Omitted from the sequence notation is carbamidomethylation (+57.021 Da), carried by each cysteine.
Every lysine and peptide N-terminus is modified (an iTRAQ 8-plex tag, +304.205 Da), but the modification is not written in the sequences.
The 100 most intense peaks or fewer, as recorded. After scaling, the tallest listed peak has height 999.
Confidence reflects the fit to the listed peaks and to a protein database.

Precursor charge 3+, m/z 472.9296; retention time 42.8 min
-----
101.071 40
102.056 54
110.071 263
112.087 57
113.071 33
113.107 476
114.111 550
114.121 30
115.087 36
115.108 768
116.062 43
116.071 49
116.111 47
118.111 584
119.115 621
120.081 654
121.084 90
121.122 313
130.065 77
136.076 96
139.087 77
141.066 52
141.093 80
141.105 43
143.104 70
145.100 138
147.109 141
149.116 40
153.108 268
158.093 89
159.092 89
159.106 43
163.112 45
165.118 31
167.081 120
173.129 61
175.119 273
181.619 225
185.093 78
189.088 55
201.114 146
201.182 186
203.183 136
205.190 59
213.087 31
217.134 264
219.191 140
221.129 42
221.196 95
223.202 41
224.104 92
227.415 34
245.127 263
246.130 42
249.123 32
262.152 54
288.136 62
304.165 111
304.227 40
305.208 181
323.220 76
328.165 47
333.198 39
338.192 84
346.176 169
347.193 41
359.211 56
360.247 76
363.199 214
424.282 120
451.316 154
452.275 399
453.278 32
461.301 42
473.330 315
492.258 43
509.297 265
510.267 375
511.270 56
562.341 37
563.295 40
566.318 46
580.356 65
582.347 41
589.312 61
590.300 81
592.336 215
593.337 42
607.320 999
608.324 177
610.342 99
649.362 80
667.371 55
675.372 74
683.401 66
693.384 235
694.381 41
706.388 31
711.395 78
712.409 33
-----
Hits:
1) FGTTVPFTSR: very strong, 99%
Elemental formula: C58[13C]7H101N16[15N]O18 | Calculated mass: 1415.7716 Da | Precursor error: -3.2 ppm | Share of listed intensity explained: 58% | Cleavages seen: 9 of 9 | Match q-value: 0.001
Labelled peaks: 175.119 y1+, 262.152 y2+, 363.199 y3+, 510.267 y4+, 607.320 y5+, 304.165 y5++, 706.388 y6+, 452.275 b1+, 509.297 b2+, 610.342 b3+, 711.395 b4+, 158.093 y1-NH3+, 245.127 y2-NH3+, 346.176 y3-NH3+, 492.258 y4-H2O+, 589.312 y5-H2O+, 590.300 y5-NH3+, 592.336 b3-H2O+, 693.384 b4-H2O+, 424.282 a1+, 582.347 a3+, 683.401 a4+, 189.088 internal-TS, 221.129 internal-FT-CO, 249.123 internal-FT, 112.087 Imm-R-NH3, 113.107 reporter, 114.111 reporter, 114.121 reporter, 115.108 reporter, 116.111 reporter, 118.111 reporter, 119.115 reporter, 121.122 reporter, 246.130 y2-NH3+ M+1, 453.278 b1+ M+1, 511.270 y4+ M+1, 593.337 b3-H2O+ M+1, 608.324 y5+ M+1

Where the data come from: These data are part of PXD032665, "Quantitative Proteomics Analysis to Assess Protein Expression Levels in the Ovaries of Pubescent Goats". Biological source: Capra hircus. Sample conditions: strain: Anhui white goat; material: ovary; itraq mix: prepubertal and pubertal ovaries. Digestion protease: trypsin. Analysis was carried out on Q Exactive HF.